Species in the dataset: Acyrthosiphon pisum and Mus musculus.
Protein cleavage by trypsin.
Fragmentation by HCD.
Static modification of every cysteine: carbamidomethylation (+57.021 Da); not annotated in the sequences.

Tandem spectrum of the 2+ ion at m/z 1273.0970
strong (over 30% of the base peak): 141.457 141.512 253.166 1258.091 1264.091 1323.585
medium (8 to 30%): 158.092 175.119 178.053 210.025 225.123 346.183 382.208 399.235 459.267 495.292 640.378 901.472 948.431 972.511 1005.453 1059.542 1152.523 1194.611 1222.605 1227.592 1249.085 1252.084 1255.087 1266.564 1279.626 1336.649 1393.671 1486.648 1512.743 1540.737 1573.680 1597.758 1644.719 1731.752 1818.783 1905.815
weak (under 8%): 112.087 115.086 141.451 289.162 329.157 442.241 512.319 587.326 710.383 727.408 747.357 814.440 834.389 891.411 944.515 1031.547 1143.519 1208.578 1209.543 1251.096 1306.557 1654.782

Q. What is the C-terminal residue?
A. Arginine (R).

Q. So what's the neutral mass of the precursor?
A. The calculation (m/z − 1.00728) × 2 returns 2544.179 Da.

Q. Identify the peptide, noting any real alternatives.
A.
#1 (ac)-SLRLQSSSASYGGGFGGGSCQLGGGR, confident, 99%

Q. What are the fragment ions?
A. 175.119 is y(1)+; 289.162 is y(3)+; 346.183 is y(4)+; 459.267 is y(5)+; 587.326 is y(6)+; 747.357 is y(7)+; 834.389 is y(8)+; 891.411 is y(9)+; 948.431 is y(10)+; 1005.453 is y(11)+; 1152.523 is y(12)+; 1209.543 is y(13)+; 1266.564 is y(14)+; 1323.585 is y(15)+; 1486.648 is y(16)+; 1573.680 is y(17)+; 1644.719 is y(18)+; 1731.752 is y(19)+; 1818.783 is y(20)+; 1905.815 is y(21)+; 1208.578 is y(25)++; 399.235 is b(3)+; 512.319 is b(4)+; 640.378 is b(5)+; 727.408 is b(6)+; 814.440 is b(7)+; 901.472 is b(8)+; 972.511 is b(9)+; 1059.542 is b(10)+; 1222.605 is b(11)+; 1279.626 is b(12)+; 1336.649 is b(13)+; 1393.671 is b(14)+; 1540.737 is b(15)+; 1597.758 is b(16)+; 1654.782 is b(17)+; 158.092 is y(1)-NH3+; 329.157 is y(4)-NH3+; 442.241 is y(5)-NH3+; 1306.557 is y(15)-NH3+; 1143.519 is y(24)-NH3++; 225.123 is b(2)-H2O+; 382.208 is b(3)-NH3+; 495.292 is b(4)-NH3+; 710.383 is b(6)-NH3+; 944.515 is a(9)+; 1031.547 is a(10)+; 1194.611 is a(11)+; 1512.743 is a(15)+; 1264.091 is precursor-H2O++; 112.087 is imm(R-NH3)

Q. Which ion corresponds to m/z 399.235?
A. m/z 399.235 is due to b(3)+, that is, the first 3 residues (SLR), charge 1+.

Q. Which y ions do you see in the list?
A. y1, y3, y4, y5, y6, y7, y8, y9, y10, y11, y12, y13, y14, y15, y16, y17, y18, y19, y20, y21 and y25.

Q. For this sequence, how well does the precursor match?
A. That is an error of +0.7 ppm, since the calculated m/z is 1273.0961.

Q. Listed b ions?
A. b3, b4, b5, b6, b7, b8, b9, b10, b11, b12, b13, b14, b15, b16 and b17.